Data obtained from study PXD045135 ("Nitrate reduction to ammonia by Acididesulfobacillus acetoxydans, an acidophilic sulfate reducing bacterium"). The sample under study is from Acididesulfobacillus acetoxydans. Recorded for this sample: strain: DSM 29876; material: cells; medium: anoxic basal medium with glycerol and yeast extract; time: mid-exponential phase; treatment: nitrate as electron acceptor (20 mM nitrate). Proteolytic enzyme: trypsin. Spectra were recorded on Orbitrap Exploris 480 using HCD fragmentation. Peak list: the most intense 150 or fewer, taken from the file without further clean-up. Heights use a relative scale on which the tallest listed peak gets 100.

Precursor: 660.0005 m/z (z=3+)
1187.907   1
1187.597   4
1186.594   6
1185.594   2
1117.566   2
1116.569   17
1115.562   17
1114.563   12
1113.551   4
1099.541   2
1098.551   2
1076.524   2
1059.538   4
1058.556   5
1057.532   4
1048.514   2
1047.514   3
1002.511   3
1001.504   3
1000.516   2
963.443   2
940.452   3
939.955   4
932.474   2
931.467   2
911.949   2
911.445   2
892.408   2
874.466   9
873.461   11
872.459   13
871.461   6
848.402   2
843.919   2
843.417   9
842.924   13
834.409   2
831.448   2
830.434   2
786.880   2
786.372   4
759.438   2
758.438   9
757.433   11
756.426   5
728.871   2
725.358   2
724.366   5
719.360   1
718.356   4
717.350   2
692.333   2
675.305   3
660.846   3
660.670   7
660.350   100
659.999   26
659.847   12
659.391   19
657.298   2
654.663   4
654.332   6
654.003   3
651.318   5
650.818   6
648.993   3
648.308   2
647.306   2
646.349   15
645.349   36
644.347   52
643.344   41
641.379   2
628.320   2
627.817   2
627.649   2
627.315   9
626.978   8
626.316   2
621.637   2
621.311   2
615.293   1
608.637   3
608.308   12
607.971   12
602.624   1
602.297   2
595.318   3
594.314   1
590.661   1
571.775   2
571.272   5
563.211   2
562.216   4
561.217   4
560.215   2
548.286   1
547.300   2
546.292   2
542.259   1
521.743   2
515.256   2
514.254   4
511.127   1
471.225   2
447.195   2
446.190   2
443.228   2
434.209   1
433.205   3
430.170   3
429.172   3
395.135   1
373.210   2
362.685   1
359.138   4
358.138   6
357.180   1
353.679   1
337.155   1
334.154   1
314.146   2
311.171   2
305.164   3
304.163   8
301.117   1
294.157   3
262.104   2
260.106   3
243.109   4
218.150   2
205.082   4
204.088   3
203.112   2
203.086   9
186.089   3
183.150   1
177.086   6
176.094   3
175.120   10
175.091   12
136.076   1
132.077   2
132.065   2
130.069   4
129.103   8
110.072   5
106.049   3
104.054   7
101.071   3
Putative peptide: VGHIDRGYENLEEKYR, firm
Formula: C86H132N26O28; Calculated monoisotopic mass: 1976.9704 Da; Error: +4.7 ppm; Explained intensity: 22%; Backbone bonds with an ion: 11 of 15; Residues whose order the peaks leave open: G7-E9, E13-Y15
Ions assigned:
precursor(3+) 659.999
y13(2+) 842.924
y14(3+) 607.971
y14(3+) M+1 608.308
y1 175.120
y15(3+) M+1 627.315
a2 129.103
y15(3+) 626.978
y10(2+) 650.818
precursor-NH3(3+) 654.332
imm H 110.072
y5 724.366
b10(2+) 571.272
y10(2+) M+1 651.318
y12(2+) 786.372
b9(2+) 514.254
b7-NH3 718.356
precursor-NH3(3+) M+1 654.663
y15(2+) 939.955
y4 595.318
precursor-H2O(3+) 654.003
y15(2+) M+1 940.452
b3 294.157
y11(2+) 728.871
y14(2+) M+1 911.949
y12(2+) M+1 786.880
y14(2+) 911.445
y15(3+) M+2 627.649
b12(2+) 692.333
b10(2+) M+1 571.775
y13-NH3(2+) 834.409
imm Y 136.076
y5-H2O(2+) 353.679
b7-NH3 M+1 719.360
y5(2+) 362.685
Probably co-isolated: QGGLAEENFPEK, 2+, precursor 659.82. Ions: b2 186.089, b3 243.109, y3 373.210, y7 892.408, y8 963.443, y9 1076.524